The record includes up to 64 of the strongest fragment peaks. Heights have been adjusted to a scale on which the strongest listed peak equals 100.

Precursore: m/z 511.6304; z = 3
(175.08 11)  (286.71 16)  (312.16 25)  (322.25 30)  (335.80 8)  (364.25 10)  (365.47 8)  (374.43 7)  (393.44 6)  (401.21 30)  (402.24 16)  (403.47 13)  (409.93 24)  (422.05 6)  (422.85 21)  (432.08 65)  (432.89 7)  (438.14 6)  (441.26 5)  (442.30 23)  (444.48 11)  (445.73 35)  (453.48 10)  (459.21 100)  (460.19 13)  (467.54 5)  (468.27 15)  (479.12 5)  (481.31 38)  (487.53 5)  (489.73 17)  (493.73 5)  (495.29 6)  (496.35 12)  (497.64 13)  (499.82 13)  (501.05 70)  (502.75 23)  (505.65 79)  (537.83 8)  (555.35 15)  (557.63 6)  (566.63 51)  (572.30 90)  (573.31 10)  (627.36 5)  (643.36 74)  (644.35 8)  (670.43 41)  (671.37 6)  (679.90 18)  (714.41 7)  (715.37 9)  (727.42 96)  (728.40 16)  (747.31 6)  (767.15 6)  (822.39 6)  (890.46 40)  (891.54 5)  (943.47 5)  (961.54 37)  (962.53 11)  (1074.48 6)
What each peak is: 175.08 (y1) | 312.16 (y2) | 459.21 (y3) | 572.30 (y4) | 286.71 (y4^2+) | 643.36 (y5) | 322.25 (y5^2+) | 432.08 (y7^2+) | 489.73 (y8^2+) | 442.30 (b2) | 555.35 (b3) | 670.43 (b4) | 335.80 (b4^2+) | 727.42 (b5) | 364.25 (b5^2+) | 890.46 (b6) | 445.73 (b6^2+) | 961.54 (b7) | 481.31 (b7^2+) | 679.90 (b10^2+) | 441.26 (y3-18) | 943.47 (b7-18) | 505.65 (p-18^3+) | 460.19 (y3 isotope) | 573.31 (y4 isotope) | 644.35 (y5 isotope) | 671.37 (b4 isotope) | 728.40 (b5 isotope) | 891.54 (b6 isotope) | 962.53 (b7 isotope)
Rank 1: [TMT6plex]-IVIDGYALFHR, 0.99
Calculated mass: 1531.8714 Da
Mass error: -1.3 ppm
Explained intensity: 68%
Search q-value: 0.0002
Protein: Single-strand DNA endonuclease ASTE1 (ASTE1, Q2TB18)
Location: 28-38
Organism: Homo sapiens
Measured neutral mass: 1531.869 Da
Stretches of unproven order: I1-V2

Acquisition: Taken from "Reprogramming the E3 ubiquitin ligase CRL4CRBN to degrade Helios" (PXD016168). The sample analysed here came from Homo sapiens. Enzyme: trypsin. How were the spectra acquired? On Orbitrap Fusion Lumos, using CID. Fragment tolerance: 0.5 m/z.